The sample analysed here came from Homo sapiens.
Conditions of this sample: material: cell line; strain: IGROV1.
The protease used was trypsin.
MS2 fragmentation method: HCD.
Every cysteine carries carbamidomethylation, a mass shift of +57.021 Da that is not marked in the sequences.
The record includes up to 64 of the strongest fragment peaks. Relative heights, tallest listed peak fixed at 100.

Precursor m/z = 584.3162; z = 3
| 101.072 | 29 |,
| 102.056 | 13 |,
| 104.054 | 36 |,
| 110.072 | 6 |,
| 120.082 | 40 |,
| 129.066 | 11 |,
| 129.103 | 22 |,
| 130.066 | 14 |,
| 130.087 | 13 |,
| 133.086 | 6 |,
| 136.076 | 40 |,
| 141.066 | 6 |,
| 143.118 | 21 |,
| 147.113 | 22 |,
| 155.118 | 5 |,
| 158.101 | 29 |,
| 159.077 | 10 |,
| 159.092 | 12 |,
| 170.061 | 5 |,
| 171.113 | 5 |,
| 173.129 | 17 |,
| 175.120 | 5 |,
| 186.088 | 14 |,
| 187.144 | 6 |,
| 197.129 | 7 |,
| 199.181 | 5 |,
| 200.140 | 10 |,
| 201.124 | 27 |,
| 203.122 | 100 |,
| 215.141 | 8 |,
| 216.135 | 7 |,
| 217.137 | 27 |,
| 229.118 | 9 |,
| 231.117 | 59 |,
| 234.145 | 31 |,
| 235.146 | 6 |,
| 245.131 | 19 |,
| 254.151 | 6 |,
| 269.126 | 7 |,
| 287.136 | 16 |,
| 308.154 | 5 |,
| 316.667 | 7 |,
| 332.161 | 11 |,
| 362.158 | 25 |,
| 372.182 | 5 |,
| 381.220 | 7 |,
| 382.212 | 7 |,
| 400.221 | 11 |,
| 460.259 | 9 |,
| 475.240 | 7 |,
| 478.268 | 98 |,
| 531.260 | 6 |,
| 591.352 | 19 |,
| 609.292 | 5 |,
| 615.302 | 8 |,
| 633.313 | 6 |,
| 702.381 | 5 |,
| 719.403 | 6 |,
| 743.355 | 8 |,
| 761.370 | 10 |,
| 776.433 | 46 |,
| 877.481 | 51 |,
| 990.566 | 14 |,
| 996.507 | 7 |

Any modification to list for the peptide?
Nope.

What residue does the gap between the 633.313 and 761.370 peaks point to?
They sit 128.057 apart, and that matches glutamine (Q) (residue mass 128.059).

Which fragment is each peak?
101.072 Q immonium
104.054 M immonium
120.082 F immonium
129.103 y1-18
130.087 y1-17
141.066 internal-GT-18
143.118 internal-LG-28
147.113 y1
159.077 internal-GT
171.113 internal-LG
186.088 internal-GQ
187.144 internal-LT-28
197.129 internal-LT-18
203.122 a2
215.141 internal-LT
216.135 y2-18
217.137 internal-ML-28
231.117 b2
234.145 y2
245.131 internal-ML
269.126 internal-GTQ-18
287.136 internal-GTQ
332.161 internal-PFS
362.158 b3
400.221 internal-LGTQ
460.259 y4-18
475.240 b4
478.268 y4
591.352 y5
615.302 b6-18
633.313 b6
702.381 y6-17
743.355 b7-18
761.370 b7
776.433 y7
877.481 y8
990.566 y9

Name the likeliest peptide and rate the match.
MVMLGTQLTGQLPFSK, probability 99%

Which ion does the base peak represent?
m/z 203.122, ion a2, the first 2 residues (MV), charge 1+, minus CO.